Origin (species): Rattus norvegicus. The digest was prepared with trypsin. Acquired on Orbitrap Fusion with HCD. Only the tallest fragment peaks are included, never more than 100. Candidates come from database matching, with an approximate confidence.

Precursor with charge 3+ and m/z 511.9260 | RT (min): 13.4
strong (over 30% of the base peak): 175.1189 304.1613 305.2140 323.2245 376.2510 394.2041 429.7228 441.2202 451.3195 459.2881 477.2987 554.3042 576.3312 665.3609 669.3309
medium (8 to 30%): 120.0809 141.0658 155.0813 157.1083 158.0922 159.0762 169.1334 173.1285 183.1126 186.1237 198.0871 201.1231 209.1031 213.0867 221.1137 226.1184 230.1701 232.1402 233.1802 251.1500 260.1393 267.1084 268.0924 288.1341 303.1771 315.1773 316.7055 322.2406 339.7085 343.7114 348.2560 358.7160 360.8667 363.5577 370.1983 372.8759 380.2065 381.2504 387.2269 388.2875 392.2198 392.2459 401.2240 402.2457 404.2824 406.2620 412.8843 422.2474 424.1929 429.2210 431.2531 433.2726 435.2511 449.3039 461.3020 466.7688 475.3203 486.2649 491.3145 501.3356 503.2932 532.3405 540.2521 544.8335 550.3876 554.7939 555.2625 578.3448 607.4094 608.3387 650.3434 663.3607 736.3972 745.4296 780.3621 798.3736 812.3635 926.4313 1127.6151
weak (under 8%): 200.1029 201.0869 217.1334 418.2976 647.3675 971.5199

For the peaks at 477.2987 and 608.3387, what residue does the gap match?
That is a gap of 131.0400, so it matches methionine (M) (residue mass 131.0405).

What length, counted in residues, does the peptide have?
Peptide length = 11 residues.

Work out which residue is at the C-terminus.
Arginine, written R.

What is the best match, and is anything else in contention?
(+304.21)-ATMGAEDIHER
Confidence: 99%

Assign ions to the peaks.
175.1189: y1; 304.1613: y2; 441.2202: y3; 221.1137: y3++; 554.3042: y4; 669.3309: y5; 798.3736: y6; 926.4313: y8; 376.2510: b1; 477.2987: b2; 608.3387: b3; 665.3609: b4; 736.3972: b5; 157.1083: y1-H2O; 158.0922: y1-NH3; 424.1929: y3-NH3; 780.3621: y6-H2O; 459.2881: b2-H2O; 348.2560: a1; 449.3039: a2; 305.2140: whole tag

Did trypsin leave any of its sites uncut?
None were missed.

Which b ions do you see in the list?
b1, b2, b3, b4 and b5.

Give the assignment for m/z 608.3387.
The peak at m/z 608.3387 comes from b3, that is, the first 3 residues (ATM), charge 1+.